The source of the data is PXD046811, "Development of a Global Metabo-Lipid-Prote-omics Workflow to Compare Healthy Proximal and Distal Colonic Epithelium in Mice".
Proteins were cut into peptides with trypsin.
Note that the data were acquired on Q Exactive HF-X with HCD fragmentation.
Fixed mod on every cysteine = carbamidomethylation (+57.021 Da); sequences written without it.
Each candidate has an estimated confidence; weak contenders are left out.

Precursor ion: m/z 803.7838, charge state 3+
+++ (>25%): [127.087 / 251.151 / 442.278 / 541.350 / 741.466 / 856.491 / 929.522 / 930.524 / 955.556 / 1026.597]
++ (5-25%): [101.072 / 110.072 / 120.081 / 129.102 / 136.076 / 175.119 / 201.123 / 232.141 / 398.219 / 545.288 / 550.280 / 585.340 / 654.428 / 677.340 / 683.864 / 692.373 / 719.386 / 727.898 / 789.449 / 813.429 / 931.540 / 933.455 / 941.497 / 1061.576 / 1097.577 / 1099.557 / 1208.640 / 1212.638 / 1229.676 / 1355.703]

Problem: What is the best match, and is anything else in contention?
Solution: ISVREPMQTGIK[Carbamyl]AVDSLVPIGR [0.90]

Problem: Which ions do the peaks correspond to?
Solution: 101.072 is Q immonium, 175.119 is y(1), 201.123 is b(2), 232.141 is y(2), 398.219 is b(7)-H2O^2, 442.278 is y(4), 541.350 is y(5), 550.280 is b(10)^2, 585.340 is b(5), 654.428 is y(6), 683.864 is b(12)-NH3^2, 692.373 is b(12)^2, 719.386 is b(13)-NH3^2, 727.898 is b(13)^2, 741.466 is y(7), 813.429 is b(7), 856.491 is y(8), 941.497 is b(8), 955.556 is y(9), 1026.597 is y(10), 1099.557 is b(10), 1212.638 is b(11)

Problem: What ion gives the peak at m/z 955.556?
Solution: The peak at m/z 955.556 is assigned to y(9), which represents the last 9 residues (VDSLVPIGR), charge 1+.

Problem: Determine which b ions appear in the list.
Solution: b2, b5, b7, b8, b10, b11, b12 and b13.

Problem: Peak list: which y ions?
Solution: y1, y2, y4, y5, y6, y7, y8, y9 and y10.